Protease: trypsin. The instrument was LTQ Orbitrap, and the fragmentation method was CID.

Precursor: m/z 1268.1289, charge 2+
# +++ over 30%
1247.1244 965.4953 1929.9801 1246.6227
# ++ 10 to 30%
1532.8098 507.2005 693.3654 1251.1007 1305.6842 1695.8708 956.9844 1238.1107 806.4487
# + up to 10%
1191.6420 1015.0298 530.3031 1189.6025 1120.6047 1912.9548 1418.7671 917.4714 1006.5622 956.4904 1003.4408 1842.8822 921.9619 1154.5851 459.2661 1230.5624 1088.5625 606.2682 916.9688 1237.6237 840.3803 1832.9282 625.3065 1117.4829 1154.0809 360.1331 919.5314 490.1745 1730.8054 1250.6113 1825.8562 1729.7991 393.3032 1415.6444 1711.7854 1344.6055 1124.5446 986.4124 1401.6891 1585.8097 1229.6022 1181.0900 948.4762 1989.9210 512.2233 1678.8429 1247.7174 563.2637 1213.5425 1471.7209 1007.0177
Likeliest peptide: (carb)-NAMFVPHYNLNANSIIYALNGR, probability 65%; alternatively other, probability 35%
Interpreted peaks:
m/z 360.1331: b3
m/z 459.2661: y4
m/z 490.1745: b4-NH3
m/z 507.2005: b4
m/z 512.2233: int. PHYN
m/z 530.3031: y5
m/z 606.2682: b5
m/z 625.3065: int. PHYNL
m/z 693.3654: y6
m/z 806.4487: y7
m/z 840.3803: b7
m/z 916.9688: y16++
m/z 917.4714: y16++ M+1
m/z 919.5314: y8
m/z 956.4904: y17-H2O++
m/z 956.9844: y17-NH3++
m/z 965.4953: y17++
m/z 986.4124: b8-NH3
m/z 1003.4408: b8
m/z 1006.5622: y9
m/z 1015.0298: y18++
m/z 1088.5625: y19++
m/z 1117.4829: b9
m/z 1120.6047: y10
m/z 1154.0809: y20++
m/z 1154.5851: y20++ M+1
m/z 1189.6025: y21++
m/z 1191.6420: y11
m/z 1213.5425: b10-NH3
m/z 1230.5624: b10
m/z 1305.6842: y12
m/z 1344.6055: b11
m/z 1415.6444: b12
m/z 1418.7671: y13
m/z 1532.8098: y14
m/z 1678.8429: y15-NH3
m/z 1695.8708: y15
m/z 1711.7854: b15-H2O
m/z 1729.7991: b15
m/z 1730.8054: b15 M+1
m/z 1825.8562: b16-NH3
m/z 1832.9282: y16
m/z 1842.8822: b16
m/z 1912.9548: y17-NH3
m/z 1929.9801: y17